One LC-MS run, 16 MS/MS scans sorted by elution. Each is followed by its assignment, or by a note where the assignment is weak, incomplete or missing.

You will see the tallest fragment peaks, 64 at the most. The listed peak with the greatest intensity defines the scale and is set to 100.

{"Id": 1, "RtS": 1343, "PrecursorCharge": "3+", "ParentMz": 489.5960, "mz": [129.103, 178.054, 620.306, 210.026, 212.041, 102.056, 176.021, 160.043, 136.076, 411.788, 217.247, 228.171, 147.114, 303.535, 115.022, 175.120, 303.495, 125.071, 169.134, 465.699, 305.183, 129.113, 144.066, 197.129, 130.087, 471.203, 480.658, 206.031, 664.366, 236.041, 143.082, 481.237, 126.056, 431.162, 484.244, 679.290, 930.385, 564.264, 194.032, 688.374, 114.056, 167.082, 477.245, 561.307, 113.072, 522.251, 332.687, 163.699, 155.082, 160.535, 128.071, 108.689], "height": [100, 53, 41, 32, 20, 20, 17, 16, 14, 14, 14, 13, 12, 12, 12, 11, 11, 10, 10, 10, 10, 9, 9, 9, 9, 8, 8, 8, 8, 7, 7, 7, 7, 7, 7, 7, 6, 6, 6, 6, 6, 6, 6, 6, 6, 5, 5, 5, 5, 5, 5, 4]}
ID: VKPVINHDGSDTGK
Posterior probability: 90%
Assigned peaks: {"y1-H2O": 129.103, "y1-NH3": 130.087, "y1": 147.114, "b2": 228.171, "y3": 305.183, "y9 2+": 465.699, "y10 2+": 522.251, "y6": 564.264, "y12 2+": 620.306, "y7": 679.290, "y9": 930.385}

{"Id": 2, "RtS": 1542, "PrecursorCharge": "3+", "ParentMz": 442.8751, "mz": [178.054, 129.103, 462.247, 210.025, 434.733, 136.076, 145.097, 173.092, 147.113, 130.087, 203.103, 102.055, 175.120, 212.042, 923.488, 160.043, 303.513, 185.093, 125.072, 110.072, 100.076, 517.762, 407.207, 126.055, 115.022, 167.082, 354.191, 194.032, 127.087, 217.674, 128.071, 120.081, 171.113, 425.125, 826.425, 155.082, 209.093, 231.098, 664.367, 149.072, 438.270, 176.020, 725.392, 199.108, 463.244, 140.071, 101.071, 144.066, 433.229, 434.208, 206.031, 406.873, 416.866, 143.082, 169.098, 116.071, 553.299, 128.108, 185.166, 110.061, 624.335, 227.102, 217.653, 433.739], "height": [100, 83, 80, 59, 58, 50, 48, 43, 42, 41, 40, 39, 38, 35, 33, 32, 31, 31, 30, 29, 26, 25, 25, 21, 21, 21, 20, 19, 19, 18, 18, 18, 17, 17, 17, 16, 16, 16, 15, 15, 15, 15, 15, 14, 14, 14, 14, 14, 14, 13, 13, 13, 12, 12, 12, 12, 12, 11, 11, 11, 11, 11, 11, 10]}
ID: no reliable match

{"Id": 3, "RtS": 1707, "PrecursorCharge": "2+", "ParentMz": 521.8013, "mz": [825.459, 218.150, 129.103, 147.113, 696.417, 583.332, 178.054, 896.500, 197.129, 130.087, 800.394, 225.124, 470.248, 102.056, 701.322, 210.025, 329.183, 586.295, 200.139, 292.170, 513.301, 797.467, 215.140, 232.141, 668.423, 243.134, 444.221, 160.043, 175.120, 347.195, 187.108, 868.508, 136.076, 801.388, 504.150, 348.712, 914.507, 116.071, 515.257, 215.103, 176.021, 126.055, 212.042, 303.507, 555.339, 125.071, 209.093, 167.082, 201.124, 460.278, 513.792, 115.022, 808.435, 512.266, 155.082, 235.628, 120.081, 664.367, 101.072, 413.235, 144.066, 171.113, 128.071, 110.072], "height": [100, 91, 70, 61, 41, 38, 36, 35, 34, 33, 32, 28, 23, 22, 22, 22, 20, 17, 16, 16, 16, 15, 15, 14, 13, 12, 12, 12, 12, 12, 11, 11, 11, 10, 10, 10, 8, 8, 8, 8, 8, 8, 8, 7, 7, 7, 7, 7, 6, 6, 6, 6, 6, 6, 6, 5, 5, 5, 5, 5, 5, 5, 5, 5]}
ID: RANQLLEAK
Posterior probability: 70%
Assigned peaks: {"imm(Q)": 101.072, "imm(E)": 102.056, "y1-H2O": 129.103, "y1-NH3": 130.087, "y1": 147.113, "y2-H2O": 200.139, "y2-NH3": 201.124, "int(LE-CO)": 215.140, "y2": 218.150, "int(LE-H2O)": 225.124, "b4 2+": 235.628, "int(LE)": 243.134, "b5 2+": 292.170, "y3-H2O": 329.183, "y3": 347.195, "b6 2+": 348.712, "b7 2+": 413.235, "y4": 460.278, "b4": 470.248, "a5": 555.339, "b5": 583.332, "a6": 668.423, "b6": 696.417, "a7": 797.467, "b7-NH3": 808.435, "b7": 825.459, "a8": 868.508, "b8": 896.500}

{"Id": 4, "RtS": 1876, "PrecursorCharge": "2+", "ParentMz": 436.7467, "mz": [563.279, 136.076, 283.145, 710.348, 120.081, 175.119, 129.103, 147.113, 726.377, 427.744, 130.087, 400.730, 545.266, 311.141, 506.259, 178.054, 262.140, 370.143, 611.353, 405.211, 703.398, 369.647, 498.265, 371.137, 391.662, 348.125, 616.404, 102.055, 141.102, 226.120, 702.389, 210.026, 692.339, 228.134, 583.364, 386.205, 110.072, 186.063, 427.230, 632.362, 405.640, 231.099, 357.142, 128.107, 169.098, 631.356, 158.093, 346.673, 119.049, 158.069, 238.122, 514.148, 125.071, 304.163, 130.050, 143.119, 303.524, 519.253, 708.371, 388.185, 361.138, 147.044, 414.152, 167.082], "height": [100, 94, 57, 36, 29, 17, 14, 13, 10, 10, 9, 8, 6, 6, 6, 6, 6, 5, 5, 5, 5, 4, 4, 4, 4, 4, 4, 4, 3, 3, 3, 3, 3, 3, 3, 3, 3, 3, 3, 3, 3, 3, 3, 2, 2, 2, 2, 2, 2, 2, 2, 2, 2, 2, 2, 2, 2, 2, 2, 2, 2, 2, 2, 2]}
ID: VAGQAIADK
Posterior probability: 65%
Assigned peaks: {"y1-H2O": 129.103, "y1-NH3": 130.087, "a2": 143.119, "y1": 147.113, "b3": 228.134, "y2": 262.140, "b5": 427.230, "parent-H2O 2+": 427.744, "b7": 611.353, "b8-H2O": 708.371, "b8": 726.377}

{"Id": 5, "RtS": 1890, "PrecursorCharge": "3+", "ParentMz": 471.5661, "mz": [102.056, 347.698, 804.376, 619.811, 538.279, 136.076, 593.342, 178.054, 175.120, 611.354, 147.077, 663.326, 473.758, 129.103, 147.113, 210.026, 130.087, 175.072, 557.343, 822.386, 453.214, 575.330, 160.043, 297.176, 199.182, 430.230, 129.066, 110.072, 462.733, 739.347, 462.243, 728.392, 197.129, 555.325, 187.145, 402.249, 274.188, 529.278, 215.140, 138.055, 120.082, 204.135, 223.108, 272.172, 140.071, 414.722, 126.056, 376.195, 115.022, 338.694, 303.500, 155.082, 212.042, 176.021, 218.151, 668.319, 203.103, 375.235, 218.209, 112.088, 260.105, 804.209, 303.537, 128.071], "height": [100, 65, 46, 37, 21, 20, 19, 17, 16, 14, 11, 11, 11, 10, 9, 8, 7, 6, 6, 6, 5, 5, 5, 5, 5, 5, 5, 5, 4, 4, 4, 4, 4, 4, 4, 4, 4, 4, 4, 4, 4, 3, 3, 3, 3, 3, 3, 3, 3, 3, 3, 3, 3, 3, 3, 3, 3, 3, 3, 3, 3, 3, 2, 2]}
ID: SSYENSVRDTVR
Posterior probability: 95%
Assigned peaks: {"imm(E)": 102.056, "imm(R-NH3)": 112.088, "imm(Y)": 136.076, "a2": 147.077, "b2": 175.072, "y1": 175.120, "y2": 274.188, "y3": 375.235, "b8-H2O 2+": 453.214, "y8 2+": 473.758, "y9-H2O 2+": 529.278, "y9 2+": 538.279, "y10 2+": 619.811, "y11 2+": 663.326}

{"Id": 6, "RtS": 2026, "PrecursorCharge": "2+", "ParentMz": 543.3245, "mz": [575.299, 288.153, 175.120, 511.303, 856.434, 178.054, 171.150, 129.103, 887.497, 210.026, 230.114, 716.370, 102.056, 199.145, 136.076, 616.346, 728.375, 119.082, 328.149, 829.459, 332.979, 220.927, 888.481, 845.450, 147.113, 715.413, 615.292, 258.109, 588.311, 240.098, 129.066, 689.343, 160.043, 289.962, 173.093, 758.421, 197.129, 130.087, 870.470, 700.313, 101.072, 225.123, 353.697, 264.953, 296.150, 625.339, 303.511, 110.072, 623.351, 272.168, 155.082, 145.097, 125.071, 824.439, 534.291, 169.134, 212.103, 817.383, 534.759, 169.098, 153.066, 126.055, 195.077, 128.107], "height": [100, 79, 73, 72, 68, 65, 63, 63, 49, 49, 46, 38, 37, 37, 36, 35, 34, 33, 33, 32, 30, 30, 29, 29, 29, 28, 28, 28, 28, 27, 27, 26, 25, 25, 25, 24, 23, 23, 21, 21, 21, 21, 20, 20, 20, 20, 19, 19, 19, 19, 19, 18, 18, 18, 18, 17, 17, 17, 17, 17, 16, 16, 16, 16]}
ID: VVTAVANGNLK
Posterior probability: 75%
Assigned peaks: {"y1-H2O": 129.103, "y1-NH3": 130.087, "y1": 147.113, "a2": 171.150, "b2": 199.145, "y6": 616.346, "y7": 715.413, "y9-NH3": 870.470, "y9": 887.497}

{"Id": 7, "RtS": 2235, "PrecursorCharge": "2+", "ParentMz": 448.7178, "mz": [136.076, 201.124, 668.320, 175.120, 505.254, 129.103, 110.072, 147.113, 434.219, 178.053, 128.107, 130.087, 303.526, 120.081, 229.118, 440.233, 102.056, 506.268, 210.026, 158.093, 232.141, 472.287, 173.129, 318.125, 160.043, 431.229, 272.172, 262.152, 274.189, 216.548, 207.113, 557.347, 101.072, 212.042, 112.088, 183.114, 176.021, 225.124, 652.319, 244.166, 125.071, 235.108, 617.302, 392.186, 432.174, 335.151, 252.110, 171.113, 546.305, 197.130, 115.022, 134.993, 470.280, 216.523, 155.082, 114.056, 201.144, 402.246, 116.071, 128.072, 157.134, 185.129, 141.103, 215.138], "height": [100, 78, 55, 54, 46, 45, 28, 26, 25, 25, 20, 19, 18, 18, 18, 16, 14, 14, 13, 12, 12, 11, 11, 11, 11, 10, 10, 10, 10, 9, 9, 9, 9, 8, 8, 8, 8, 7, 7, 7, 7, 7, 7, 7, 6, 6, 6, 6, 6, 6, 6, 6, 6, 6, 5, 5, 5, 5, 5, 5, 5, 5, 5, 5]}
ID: DLYAVC[Carbamidomethyl]R
Posterior probability: 80%
Assigned peaks: {"imm(R-NH3)": 112.088, "imm(Y)": 136.076, "y1-NH3": 158.093, "int(AV)": 171.113, "y1": 175.120, "a2": 201.124, "int(YA-CO)": 207.113, "b2": 229.118, "int(YA)": 235.108, "y2-NH3": 318.125, "y2": 335.151, "b3": 392.186, "y3": 434.219, "y4": 505.254, "y5": 668.320}

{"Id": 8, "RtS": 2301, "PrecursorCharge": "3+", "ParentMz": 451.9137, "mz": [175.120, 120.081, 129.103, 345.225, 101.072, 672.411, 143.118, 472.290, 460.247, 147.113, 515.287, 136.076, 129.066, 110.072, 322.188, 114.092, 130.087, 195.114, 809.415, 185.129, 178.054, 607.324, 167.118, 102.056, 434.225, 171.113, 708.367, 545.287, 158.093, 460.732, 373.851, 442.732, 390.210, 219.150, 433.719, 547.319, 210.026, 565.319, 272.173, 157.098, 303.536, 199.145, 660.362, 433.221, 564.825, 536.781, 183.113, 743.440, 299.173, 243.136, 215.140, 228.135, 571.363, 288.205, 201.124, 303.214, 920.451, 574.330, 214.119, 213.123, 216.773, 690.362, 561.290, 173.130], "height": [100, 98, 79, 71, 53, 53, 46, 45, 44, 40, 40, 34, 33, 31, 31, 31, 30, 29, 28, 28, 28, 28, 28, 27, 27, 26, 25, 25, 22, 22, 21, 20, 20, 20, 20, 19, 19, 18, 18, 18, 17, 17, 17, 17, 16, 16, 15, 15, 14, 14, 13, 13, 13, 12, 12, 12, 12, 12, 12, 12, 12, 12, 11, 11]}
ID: none found

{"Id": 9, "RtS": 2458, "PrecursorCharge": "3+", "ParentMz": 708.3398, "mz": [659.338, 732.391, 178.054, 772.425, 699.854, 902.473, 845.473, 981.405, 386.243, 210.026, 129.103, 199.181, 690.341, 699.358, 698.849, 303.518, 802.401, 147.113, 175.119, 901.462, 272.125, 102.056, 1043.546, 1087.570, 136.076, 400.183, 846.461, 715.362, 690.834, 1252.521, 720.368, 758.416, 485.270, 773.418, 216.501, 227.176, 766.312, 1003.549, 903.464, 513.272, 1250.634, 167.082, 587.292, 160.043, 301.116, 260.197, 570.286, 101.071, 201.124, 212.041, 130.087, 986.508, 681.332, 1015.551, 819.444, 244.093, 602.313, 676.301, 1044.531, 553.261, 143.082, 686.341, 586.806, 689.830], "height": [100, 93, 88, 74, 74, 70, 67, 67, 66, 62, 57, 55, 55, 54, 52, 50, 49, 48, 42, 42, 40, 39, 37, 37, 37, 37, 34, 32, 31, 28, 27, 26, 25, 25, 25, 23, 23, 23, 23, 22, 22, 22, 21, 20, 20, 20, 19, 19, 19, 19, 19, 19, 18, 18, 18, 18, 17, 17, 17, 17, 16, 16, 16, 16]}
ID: HVGQGDGDSQVGDVLGTDPAAK
Posterior probability: 90%
Assigned peaks: {"imm(Q)": 101.071, "y1-H2O": 129.103, "y1-NH3": 130.087, "y1": 147.113, "y2-NH3": 201.124, "int(VGD)": 272.125, "int(QGD)": 301.116, "y4": 386.243, "int(QVGD)": 400.183, "y11-H2O 2+": 513.272, "y6": 602.313, "y7": 659.338, "b14 2+": 676.301, "b8": 766.312, "y8": 772.425, "b10": 981.405, "y10": 986.508, "y11": 1043.546, "b13": 1252.521}

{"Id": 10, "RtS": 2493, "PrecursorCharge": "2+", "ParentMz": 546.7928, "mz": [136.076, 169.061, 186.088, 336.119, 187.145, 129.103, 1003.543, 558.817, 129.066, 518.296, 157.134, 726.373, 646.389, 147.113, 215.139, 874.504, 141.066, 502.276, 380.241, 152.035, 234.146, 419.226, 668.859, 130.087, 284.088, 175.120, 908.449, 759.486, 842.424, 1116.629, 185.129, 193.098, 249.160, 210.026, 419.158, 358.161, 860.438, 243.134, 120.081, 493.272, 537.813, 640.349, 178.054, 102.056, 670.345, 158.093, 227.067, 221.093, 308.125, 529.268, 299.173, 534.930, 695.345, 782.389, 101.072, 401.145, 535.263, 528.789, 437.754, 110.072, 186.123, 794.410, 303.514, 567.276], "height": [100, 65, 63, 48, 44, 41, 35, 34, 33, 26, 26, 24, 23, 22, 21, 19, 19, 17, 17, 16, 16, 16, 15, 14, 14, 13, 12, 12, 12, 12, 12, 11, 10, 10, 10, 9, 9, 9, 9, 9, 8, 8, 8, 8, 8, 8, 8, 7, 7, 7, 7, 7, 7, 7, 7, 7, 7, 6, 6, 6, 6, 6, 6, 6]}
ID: ALNVQSEFGK
Posterior probability: 85%
Assigned peaks: {"imm(Q)": 101.072, "imm(E)": 102.056, "imm(F)": 120.081, "y1-H2O": 129.103, "y1-NH3": 130.087, "y1": 147.113, "a2": 157.134, "b2": 185.129, "y2-H2O": 186.123, "b3": 299.173, "y5": 567.276, "y6": 695.345, "y7": 794.410, "y8": 908.449}

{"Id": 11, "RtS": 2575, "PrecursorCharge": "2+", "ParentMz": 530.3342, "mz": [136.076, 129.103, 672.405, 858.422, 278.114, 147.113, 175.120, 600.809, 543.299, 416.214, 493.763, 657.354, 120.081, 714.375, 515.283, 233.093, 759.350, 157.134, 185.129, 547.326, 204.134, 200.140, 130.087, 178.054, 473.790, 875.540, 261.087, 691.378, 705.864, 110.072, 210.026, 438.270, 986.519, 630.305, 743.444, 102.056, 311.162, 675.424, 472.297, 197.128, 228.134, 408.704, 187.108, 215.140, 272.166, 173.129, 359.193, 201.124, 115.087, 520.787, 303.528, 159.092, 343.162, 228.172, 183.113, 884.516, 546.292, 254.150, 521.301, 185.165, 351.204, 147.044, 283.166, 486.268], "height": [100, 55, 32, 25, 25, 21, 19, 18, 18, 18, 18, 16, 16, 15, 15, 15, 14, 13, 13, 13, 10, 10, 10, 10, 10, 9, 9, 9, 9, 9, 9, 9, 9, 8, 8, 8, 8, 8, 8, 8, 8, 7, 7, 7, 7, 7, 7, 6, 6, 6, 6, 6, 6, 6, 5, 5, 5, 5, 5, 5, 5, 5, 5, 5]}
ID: unidentified

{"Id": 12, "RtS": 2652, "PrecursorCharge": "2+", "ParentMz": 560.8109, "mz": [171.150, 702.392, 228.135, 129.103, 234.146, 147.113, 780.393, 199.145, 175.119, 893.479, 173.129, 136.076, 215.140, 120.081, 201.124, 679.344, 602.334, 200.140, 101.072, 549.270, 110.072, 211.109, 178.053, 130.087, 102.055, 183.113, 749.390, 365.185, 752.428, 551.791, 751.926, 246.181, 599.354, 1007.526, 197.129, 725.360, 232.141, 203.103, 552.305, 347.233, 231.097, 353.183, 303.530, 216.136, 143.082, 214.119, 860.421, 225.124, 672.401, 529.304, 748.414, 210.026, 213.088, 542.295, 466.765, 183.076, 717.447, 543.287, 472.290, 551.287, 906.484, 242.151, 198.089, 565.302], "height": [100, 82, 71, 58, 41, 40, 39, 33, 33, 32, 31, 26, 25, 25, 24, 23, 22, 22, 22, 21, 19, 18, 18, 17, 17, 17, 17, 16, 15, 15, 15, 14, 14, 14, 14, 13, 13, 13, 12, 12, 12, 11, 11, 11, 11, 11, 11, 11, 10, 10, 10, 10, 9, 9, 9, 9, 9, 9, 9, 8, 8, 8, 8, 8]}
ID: LNLTNTVMSK
Posterior probability: 99%
Assigned peaks: {"y1-H2O": 129.103, "y1-NH3": 130.087, "y1": 147.113, "a2": 200.140, "b2-NH3": 211.109, "y2-H2O": 216.136, "b2": 228.135, "y2": 234.146, "y3": 365.185, "y5": 565.302, "y6": 679.344, "y7": 780.393, "y8": 893.479, "y9": 1007.526}

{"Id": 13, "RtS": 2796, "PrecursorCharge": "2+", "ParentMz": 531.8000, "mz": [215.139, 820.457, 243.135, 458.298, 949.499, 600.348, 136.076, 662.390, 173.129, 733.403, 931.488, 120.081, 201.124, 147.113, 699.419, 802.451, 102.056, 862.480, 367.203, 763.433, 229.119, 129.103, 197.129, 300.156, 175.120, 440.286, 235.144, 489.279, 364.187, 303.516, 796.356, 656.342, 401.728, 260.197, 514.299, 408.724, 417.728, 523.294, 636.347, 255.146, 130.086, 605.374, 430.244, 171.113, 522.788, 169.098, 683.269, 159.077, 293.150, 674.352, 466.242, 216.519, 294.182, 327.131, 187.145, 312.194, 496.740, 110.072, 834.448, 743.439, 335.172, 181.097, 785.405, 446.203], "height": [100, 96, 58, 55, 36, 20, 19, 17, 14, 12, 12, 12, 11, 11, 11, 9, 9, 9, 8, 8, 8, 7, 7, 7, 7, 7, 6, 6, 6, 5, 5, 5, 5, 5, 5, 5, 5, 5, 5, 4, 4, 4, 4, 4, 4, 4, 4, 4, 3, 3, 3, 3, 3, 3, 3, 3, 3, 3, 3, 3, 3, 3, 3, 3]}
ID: unknown

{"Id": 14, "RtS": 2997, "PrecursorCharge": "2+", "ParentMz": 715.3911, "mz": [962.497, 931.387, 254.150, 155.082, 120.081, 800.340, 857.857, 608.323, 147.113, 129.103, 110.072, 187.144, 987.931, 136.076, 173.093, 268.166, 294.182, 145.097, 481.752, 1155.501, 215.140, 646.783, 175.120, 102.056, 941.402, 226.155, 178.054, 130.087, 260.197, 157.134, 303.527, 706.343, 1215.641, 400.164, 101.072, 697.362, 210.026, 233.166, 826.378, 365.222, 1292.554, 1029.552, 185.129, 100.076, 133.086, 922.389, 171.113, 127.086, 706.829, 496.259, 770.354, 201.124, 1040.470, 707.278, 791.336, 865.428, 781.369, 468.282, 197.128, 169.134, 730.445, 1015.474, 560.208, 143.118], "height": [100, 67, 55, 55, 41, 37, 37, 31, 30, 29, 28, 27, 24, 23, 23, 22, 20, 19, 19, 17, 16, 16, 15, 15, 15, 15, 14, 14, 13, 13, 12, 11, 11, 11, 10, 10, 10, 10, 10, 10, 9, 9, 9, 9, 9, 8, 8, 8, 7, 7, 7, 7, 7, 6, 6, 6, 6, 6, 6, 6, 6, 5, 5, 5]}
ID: ITPGVPGDNAFTLK
Posterior probability: 90%
Assigned peaks: {"imm(F)": 120.081, "y1-H2O": 129.103, "y1-NH3": 130.087, "y1": 147.113, "a2": 187.144, "b2-H2O": 197.128, "b2": 215.140, "int(PGV)": 254.150, "y2": 260.197, "b3-H2O": 294.182, "b5": 468.282, "y9 2+": 481.752, "y12 2+": 608.323, "y9": 962.497, "y12": 1215.641}

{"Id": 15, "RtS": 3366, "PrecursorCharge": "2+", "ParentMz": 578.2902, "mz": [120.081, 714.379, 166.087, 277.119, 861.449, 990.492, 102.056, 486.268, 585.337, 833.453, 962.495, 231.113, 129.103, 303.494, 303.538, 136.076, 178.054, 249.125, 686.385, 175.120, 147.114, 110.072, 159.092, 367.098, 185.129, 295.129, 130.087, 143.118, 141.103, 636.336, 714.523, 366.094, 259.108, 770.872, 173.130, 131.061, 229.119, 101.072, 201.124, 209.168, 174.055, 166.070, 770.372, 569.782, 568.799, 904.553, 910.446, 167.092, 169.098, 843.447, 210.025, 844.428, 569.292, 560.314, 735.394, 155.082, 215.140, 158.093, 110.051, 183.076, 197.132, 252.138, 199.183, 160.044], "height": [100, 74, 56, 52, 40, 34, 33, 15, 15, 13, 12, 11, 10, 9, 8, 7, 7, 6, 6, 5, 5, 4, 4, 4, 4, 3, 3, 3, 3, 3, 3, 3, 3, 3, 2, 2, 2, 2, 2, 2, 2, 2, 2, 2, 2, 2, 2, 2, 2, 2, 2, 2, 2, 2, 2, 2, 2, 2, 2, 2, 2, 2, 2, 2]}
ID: RLTDVEFEF
Posterior probability: 75%
Assigned peaks: {"imm(E)": 102.056, "imm(F)": 120.081, "y1": 166.087, "y1 M+1": 167.092, "int(VE-CO)": 201.124, "int(LT)": 215.140, "int(VE)": 229.119, "y2-H2O": 277.119, "y2": 295.129, "b4": 486.268, "b5": 585.337, "a6": 686.385, "b6": 714.379, "a7": 833.453, "b7-NH3": 844.428, "b7": 861.449, "a8": 962.495, "b8": 990.492}

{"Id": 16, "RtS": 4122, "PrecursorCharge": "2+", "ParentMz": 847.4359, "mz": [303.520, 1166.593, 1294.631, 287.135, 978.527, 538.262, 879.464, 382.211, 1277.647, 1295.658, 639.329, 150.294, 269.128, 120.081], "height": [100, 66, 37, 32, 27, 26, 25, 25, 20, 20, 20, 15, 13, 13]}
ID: AGGTIQGMVDLLSEFR
Posterior probability: 90%
Assigned peaks: {"imm(F)": 120.081, "b4-H2O": 269.128, "b4": 287.135, "b5-H2O": 382.211, "y4": 538.262, "y7": 879.464, "y8": 978.527, "y10": 1166.593}

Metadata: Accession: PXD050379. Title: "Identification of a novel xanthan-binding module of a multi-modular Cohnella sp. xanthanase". This one is from Cohnella sp. The sample: strain: 56 VKM B-36720; genome: JAZDQE000000000; material: culture supernatant (secretome); extract: in-gel tryptic digest. The digestion used trypsin. Acquired on Q Exactive HF with HCD.